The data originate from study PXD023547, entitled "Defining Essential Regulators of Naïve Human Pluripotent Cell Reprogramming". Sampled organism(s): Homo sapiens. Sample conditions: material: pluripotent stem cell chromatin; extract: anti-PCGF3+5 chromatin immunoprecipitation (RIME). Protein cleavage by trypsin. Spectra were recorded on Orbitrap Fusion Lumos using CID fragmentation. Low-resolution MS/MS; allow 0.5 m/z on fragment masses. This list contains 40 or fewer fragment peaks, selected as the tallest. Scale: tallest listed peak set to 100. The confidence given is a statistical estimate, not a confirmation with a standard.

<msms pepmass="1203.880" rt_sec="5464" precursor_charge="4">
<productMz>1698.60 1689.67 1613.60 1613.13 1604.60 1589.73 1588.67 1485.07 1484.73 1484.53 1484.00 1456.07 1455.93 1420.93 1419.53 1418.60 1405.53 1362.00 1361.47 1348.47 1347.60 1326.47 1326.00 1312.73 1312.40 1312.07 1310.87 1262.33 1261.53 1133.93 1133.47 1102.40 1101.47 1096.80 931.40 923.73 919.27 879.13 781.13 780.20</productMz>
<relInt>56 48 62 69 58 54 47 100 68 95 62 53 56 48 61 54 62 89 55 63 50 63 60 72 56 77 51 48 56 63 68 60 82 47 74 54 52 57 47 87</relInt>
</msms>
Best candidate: (tmtpro)-LAGGNDVGIFVAGIQEGTSAEQEGLQEGDQILK(tmtpro)VNTQDFR
Match probability: 90%
Modified residues: a TMTpro tag on the N-terminus and a TMTpro tag on K33 | Chemical formula: C196[13C]14H337N53[15N]4O71 | Share of listed intensity explained: 36% | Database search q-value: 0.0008 | Protein match: Tight junction protein 2 (TJP2, Q9UDY2)
Assigned peaks: y24(2+) (1484.53), y21(2+) (1362.00), y6 (780.20), b9 (1101.47), b7 (931.40), y26(2+) (1613.13), y20(2+) (1326.47), y22(2+) (1405.53), b9 isotope (1102.40), y23(2+) (1455.93), b12 (1418.60), b11 (1347.60), y6 isotope (781.13)